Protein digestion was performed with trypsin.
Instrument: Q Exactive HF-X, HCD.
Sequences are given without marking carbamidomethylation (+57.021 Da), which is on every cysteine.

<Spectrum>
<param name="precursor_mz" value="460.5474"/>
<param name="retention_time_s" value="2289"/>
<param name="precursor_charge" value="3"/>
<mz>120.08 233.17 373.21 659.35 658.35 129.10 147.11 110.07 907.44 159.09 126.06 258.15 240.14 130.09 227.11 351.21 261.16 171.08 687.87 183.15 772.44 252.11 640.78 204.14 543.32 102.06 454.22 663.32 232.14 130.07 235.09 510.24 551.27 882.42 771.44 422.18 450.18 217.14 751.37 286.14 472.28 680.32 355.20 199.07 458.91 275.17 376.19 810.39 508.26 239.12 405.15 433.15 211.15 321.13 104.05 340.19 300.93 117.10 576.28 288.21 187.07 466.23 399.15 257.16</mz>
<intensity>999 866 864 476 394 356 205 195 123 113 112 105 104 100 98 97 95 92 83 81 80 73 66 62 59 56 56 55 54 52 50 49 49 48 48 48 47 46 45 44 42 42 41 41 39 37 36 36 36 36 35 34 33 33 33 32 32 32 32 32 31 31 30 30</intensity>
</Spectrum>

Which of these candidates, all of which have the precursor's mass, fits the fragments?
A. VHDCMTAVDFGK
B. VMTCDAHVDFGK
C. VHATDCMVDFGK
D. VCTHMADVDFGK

Answer: D
Matches among the b and y ions: 5 for A, 5 for B, 5 for C and 9 for D.

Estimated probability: 99%
Ions assigned: imm M at 104.05, imm H at 110.07, imm F at 120.08, y1-H2O at 129.10, y1-NH3 at 130.09, y1 at 147.11, y2 at 204.14, int(ADV) at 286.14, y3 at 351.21, y7++ at 376.19, int(CTH) at 399.15, y4 at 466.23, y9++ at 510.24, y11++ at 640.78, y6-NH3 at 663.32, y7 at 751.37, y8 at 882.42
Probable second peptide in the scan: FIDAVPEK/2 at m/z 459.76, with b2 at 261.16, y3 at 373.21, y4 at 472.28, y5 at 543.32, y6 at 658.35, y7 at 771.44